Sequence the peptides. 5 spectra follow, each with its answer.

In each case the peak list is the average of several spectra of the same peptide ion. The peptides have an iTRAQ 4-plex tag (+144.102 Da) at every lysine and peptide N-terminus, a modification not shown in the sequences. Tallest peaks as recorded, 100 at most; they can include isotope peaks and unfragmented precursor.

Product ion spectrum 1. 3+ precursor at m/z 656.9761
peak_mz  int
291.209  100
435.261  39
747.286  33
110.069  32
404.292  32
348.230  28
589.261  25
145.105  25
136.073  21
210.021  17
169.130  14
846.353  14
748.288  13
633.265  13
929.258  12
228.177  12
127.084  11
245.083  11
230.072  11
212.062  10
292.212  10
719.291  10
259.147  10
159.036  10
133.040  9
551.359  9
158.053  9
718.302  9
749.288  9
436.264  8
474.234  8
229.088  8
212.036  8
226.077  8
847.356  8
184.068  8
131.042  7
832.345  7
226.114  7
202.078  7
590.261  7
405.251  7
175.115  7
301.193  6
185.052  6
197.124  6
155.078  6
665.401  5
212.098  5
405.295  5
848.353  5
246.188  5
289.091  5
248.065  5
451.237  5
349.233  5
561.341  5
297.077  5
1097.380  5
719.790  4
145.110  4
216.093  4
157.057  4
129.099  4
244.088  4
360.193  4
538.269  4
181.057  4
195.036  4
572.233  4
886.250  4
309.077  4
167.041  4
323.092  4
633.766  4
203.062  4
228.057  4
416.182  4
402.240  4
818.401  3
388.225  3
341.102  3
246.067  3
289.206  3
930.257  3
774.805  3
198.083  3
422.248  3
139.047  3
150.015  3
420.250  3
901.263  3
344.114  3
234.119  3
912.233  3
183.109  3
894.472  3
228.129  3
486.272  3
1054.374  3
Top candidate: NTNDENNENDNFLK
Estimated confidence: confident
Other contenders: none close
Molecular formula: C75[13C]6H125N23[15N]2O32; Calculated monoisotopic mass: 1967.9064 Da; Explained intensity: 30%
Fragment matches: y1+ (291.209), y2+ (404.292), b4+ (589.261), tag ion (145.105), y1+ isotope (292.212), b1+ (259.147), y3+ (551.359), b5+ (718.302), b3+ (474.234), b6+ (832.345), b4+ isotope (590.261), y4+ (665.401), y2+ isotope (405.295), b2+ (360.193), b4-NH3+ (572.233), internal-NDN (344.114), y6+ (894.472)

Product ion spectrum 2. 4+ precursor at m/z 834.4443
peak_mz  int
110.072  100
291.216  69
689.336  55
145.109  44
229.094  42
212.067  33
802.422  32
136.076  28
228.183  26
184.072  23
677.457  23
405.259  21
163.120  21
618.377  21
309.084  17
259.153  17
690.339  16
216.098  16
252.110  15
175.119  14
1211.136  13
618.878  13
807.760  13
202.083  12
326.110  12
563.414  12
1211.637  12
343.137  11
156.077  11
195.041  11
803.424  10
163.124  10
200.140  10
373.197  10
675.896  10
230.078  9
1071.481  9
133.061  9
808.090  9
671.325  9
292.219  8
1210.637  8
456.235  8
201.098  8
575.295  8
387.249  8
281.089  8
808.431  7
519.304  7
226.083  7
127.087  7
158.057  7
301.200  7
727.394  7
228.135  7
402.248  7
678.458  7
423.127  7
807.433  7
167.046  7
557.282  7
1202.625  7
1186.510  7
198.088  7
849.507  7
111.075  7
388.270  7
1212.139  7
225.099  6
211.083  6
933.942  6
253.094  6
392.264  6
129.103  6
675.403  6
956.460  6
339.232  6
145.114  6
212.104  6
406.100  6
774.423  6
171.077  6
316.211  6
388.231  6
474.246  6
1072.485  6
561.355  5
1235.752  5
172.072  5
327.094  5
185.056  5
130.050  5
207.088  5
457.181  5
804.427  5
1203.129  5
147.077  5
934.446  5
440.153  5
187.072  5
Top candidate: NNTTNIIPENNKNDDNNKGDNKK
Estimated confidence: confident
Other contenders: none close
Molecular formula: C124[13C]15H232N41[15N]5O48; Calculated monoisotopic mass: 3333.7482 Da; Explained intensity: 42%
Fragment matches: y1+ (291.216), b5+ (689.336), tag ion (145.109), b6+ (802.422), y3+ (677.457), y7++ (618.377), b1+ (259.153), b5+ isotope (690.339), y16++ isotope (1211.136), y7++ isotope (618.878), y16+++ isotope (807.760), y2+ (563.414), y16++ 2nd isotope (1211.637), b6+ isotope (803.424), b2+ (373.197), y8++ isotope (675.896), y16+++ 2nd isotope (808.090), b5-H2O+ (671.325), y1+ isotope (292.219), y16++ (1210.637), b3-H2O+ (456.235), b4+ (575.295), y16+++ 3rd isotope (808.431), internal-PENNK (727.394), y3+ isotope (678.458), y16+++ (807.433), b4-H2O+ (557.282), y5+ (849.507), y16++ 3rd isotope (1212.139), y8++ (675.403), y3++ (339.232), a6+ (774.423), y4-NH3++ (388.231), b3+ (474.246), y6++ (561.355), y7+ (1235.752), b6+ 2nd isotope (804.427)

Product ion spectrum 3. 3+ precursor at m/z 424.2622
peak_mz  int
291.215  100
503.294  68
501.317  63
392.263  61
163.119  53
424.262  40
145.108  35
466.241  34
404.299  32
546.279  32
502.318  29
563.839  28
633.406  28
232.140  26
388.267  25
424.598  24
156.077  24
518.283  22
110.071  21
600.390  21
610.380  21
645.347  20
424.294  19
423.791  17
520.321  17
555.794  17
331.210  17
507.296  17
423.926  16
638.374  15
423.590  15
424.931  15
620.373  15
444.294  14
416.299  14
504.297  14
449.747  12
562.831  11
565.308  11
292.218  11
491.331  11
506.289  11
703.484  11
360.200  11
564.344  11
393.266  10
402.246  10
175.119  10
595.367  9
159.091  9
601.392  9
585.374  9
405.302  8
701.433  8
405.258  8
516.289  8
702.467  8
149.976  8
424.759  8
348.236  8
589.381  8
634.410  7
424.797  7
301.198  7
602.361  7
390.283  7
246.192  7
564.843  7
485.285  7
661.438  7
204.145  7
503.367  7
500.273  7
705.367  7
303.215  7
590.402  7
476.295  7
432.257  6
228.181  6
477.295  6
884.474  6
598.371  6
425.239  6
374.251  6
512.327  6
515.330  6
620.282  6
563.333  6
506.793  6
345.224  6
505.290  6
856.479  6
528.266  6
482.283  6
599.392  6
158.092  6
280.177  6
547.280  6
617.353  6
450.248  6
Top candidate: SVIGHLQTK
Estimated confidence: confident
Other contenders: none close
Molecular formula: C51[13C]6H99N15[15N]2O15; Calculated monoisotopic mass: 1269.7649 Da; Explained intensity: 44%
Fragment matches: y1+ (291.215), y3-NH3+ (503.294), b4+ (501.317), y2+ (392.263), precursor+++ (424.262), tag ion (145.108), y3-H2O+ (502.318), y4+ (633.406), b1+ (232.140), precursor+++ isotope (424.598), imm H (110.071), a5+ (610.380), y3+ (520.321), b2+ (331.210), b5+ (638.374), precursor+++ 2nd isotope (424.931), b3+ (444.294), a3+ (416.299), y3-NH3+ isotope (504.297), y1+ isotope (292.218), y2+ isotope (393.266), y4+ isotope (634.410), a1+ (204.145), a2+ (303.215), y2-H2O+ (374.251)

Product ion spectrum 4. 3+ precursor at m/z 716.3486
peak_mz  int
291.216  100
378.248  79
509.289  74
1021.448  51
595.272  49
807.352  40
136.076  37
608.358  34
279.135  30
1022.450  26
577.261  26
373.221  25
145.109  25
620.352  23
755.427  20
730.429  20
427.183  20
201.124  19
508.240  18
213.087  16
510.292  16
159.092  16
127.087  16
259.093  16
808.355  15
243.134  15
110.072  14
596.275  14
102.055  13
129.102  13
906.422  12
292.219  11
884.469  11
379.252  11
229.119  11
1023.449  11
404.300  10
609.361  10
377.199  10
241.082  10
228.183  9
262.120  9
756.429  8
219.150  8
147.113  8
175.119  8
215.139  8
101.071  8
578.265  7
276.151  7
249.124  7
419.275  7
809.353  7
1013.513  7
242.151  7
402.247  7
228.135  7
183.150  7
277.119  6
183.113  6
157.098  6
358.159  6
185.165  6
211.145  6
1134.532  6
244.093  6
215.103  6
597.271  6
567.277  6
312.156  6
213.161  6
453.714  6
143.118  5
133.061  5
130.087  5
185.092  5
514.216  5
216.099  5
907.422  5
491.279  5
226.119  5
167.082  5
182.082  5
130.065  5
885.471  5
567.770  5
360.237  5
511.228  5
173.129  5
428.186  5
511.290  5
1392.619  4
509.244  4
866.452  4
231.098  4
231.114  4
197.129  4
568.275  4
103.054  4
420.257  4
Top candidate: MTMSPDVDLEEFVMSK
Estimated confidence: confident
Other contenders: none close
Molecular formula: C87[13C]6H151N19[15N]2O30S3; Calculated monoisotopic mass: 2146.0240 Da; Explained intensity: 71%
Fragment matches: y1+ (291.216), y2+ (378.248), y3+ (509.289), b8+ (1021.448), b4+ (595.272), b6+ (807.352), y4+ (608.358), b8+ isotope (1022.450), b4-H2O+ (577.261), tag ion (145.109), y5+ (755.427), internal-PDVD (427.183), internal-DL-CO (201.124), b3+ (508.240), internal-PD (213.087), y3+ isotope (510.292), internal-EE (259.093), b6+ isotope (808.355), internal-LE (243.134), b4+ isotope (596.275), imm E (102.055), b7+ (906.422), y1+ isotope (292.219), y6+ (884.469), y2+ isotope (379.252), internal-DL (229.119), b8+ 2nd isotope (1023.449), y4+ isotope (609.361), b2+ (377.199), internal-EE-H2O (241.082), y5+ isotope (756.429), internal-LE-CO (215.139), b4-H2O+ isotope (578.265), b1+ (276.151), internal-EF-CO (249.124), b6+ 2nd isotope (809.353), y7+ (1013.513), internal-EF (277.119), internal-SP-CO (157.098), internal-DLE (358.159), b9+ (1134.532), internal-DV (215.103), b4+ 2nd isotope (597.271), a4+ (567.277), internal-PDV (312.156), internal-SP (185.092), b7+ isotope (907.422), y3-H2O+ (491.279), internal-SP-H2O (167.082), y6+ isotope (885.471), y2-H2O+ (360.237), internal-PDVD isotope (428.186), y3+ 2nd isotope (511.290), b11+ (1392.619), b3+ isotope (509.244), y6-H2O+ (866.452), internal-EE-CO (231.098), internal-VM (231.114), a4+ isotope (568.275)

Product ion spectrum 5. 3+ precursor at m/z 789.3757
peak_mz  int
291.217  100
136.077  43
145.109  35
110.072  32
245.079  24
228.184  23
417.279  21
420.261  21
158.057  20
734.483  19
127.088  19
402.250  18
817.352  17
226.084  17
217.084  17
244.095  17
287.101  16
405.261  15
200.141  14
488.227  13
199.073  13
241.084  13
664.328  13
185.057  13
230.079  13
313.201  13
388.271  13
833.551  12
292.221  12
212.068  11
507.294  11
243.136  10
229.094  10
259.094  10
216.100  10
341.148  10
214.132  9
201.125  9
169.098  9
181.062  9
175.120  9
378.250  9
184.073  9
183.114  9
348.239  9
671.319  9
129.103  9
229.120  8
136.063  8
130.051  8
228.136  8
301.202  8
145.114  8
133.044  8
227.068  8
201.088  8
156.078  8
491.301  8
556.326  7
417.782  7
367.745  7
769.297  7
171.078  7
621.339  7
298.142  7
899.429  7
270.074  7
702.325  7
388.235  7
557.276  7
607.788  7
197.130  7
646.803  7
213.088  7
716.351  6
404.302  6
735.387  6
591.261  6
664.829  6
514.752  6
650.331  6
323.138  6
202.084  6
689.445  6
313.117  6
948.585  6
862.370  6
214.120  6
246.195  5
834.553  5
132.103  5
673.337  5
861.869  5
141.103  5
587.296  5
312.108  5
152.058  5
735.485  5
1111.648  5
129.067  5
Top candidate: S[+79.9663]VEDNLDEEYDVGKNK
Estimated confidence: confident
Other contenders: none close
Molecular formula: C89[13C]9H157N23[15N]3O39P; Calculated monoisotopic mass: 2365.1052 Da; Explained intensity: 31%
Fragment matches: y1+ (291.217), imm Y (136.077), tag ion (145.109), y5++ (417.279), y4+ (734.483), y2+ (405.261), b2-H3PO4+ (313.201), y5+ (833.551), y1+ isotope (292.221), b5-H3PO4+ (671.319), y7++ (556.326), y5++ isotope (417.782), y4++ (367.745), b5+ (769.297), b7-H3PO4+ (899.429), y2-NH3+ (388.235), b4-H3PO4+ (557.276), y6+ (948.585), y5+ isotope (834.553), b1+ (312.108), y4+ isotope (735.485), y7+ (1111.648)

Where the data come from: Sample from Plasmodium falciparum. Fragmentation used: HCD.